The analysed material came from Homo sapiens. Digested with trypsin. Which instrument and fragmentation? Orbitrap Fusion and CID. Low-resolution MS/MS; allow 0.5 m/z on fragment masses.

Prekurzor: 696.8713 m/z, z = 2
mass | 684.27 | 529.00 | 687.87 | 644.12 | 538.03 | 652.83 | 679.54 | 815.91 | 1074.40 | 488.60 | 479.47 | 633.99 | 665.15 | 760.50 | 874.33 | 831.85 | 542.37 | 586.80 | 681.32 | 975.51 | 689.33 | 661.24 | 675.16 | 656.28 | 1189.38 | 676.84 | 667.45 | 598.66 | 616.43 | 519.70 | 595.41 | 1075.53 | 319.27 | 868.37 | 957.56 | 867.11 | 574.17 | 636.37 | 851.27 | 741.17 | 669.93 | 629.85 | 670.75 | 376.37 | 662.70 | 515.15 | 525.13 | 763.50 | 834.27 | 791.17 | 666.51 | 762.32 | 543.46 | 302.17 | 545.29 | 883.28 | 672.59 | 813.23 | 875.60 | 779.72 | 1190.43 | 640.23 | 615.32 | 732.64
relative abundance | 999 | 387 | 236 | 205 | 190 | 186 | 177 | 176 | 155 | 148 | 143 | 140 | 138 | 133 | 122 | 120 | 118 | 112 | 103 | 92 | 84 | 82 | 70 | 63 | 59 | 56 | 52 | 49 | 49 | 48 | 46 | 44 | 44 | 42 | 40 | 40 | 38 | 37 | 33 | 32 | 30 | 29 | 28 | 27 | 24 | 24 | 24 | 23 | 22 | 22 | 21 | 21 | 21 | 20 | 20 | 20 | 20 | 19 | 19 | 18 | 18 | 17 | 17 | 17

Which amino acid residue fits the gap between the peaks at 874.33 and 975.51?
The step is 101.18; threonine (T) has residue mass 101.05 and matches it.

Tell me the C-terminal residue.
A = alanine.

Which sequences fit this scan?
1) [+229.1629]-AQIFANTVDNA (very strong)

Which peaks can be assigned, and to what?
851.27 (y8), 542.37 (b3), 689.33 (b4), 760.50 (b5), 874.33 (b6), 975.51 (b7), 1189.38 (b9), 834.27 (y8-NH3), 525.13 (b3-NH3), 957.56 (b7-H2O), 661.24 (a4), 1074.40 (b8 or y10-H2O), 687.87 (precursor-H2O^2), 543.46 (b3+i), 1190.43 (b9+i)

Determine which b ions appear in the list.
b3, b4, b5, b6, b7 and b9.